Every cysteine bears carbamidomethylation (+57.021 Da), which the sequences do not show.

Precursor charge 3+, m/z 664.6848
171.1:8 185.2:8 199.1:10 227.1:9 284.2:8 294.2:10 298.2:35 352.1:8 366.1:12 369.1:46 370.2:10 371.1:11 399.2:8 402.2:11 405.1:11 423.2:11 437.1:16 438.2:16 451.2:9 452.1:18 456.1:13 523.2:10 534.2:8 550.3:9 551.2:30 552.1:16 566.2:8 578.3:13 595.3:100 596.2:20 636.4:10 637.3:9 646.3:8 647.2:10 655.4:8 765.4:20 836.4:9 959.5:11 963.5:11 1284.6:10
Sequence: GLLDGLVN[Deamidated]GAASSAGIPEPPR
ID confidence: 75%
Neutral mass: 1991.033 Da
Peak annotations:
171.1 → b2
185.2 → y3²⁺
284.2 → b3
298.2 → y5²⁺
352.1 → y3-NH3
369.1 → y3
370.2 → y3 13C
371.1 → a4
399.2 → b4
438.2 → b5-H2O
456.1 → b5 or b10²⁺
551.2 → b6-H2O
578.3 → y5-NH3
595.3 → y5
596.2 → y5 13C
765.4 → y7
836.4 → y8
1284.6 → b15

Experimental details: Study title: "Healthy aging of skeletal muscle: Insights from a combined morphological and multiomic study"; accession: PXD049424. Sample: Homo sapiens. Conditions of this sample: material: skeletal muscle biopsy; clinical group: healthy (no neuromuscular disorder); extract: whole tissue protein lysate, tryptic digest. Digestion protease: trypsin. Acquisition details: instrument Orbitrap Fusion Lumos, fragmentation HCD. Expect fragment mass errors of up to 0.5 m/z.